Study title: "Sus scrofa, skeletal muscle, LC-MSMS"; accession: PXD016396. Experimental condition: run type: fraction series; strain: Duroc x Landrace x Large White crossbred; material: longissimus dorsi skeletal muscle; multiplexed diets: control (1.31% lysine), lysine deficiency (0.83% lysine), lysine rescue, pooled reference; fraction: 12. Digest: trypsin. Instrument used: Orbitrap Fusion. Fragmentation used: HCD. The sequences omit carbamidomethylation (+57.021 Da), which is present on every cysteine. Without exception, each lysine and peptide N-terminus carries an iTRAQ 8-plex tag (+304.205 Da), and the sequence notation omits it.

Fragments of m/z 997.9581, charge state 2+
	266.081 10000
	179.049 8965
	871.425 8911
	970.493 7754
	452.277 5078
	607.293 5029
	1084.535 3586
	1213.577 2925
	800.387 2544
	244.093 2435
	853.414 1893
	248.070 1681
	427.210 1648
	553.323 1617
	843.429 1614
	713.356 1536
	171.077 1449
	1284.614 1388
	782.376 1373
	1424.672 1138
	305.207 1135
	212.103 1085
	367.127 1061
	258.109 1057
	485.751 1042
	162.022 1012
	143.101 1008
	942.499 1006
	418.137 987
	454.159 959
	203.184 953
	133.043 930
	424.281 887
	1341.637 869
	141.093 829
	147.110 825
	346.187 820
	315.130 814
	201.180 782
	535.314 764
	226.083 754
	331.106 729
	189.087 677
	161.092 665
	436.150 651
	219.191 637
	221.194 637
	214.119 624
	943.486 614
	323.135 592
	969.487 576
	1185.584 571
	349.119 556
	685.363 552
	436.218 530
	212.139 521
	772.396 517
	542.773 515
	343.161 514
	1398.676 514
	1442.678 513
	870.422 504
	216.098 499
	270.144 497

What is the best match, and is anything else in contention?
* FTCSAVNEAGTVSTSC [99%]

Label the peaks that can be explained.
266.08 [y(2)], 179.05 [y(1)], 871.43 [b(5)], 970.49 [b(6)], 452.28 [b(1)], 1084.54 [b(7)], 1213.58 [b(8)], 800.39 [b(4)], 244.09 [internal-NE], 853.41 [b(5)-H2O], 248.07 [y(2)-H2O], 553.32 [b(2)], 843.43 [a(5)], 713.36 [b(3)], 171.08 [internal-ST-H2O], 1284.61 [b(9)], 782.38 [b(4)-H2O], 1424.67 [b(11)-H2O], 367.13 [y(3)], 258.11 [internal-EAG], 942.50 [a(6)], 454.16 [y(4)], 133.04 [imm(C(cam))], 424.28 [a(1)], 1341.64 [b(10)], 315.13 [internal-NEA], 535.31 [b(2)-H2O], 226.08 [internal-NE-H2O], 189.09 [internal-ST], 161.09 [internal-ST-CO], 436.15 [y(4)-H2O], 214.12 [internal-VN], 1185.58 [a(8)], 349.12 [y(3)-H2O], 685.36 [a(3)], 772.40 [a(4)], 343.16 [internal-VNE], 1442.68 [b(11)], 216.10 [internal-NE-CO]

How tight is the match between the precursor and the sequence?
Error -0.6 ppm vs. calculated m/z 997.9587.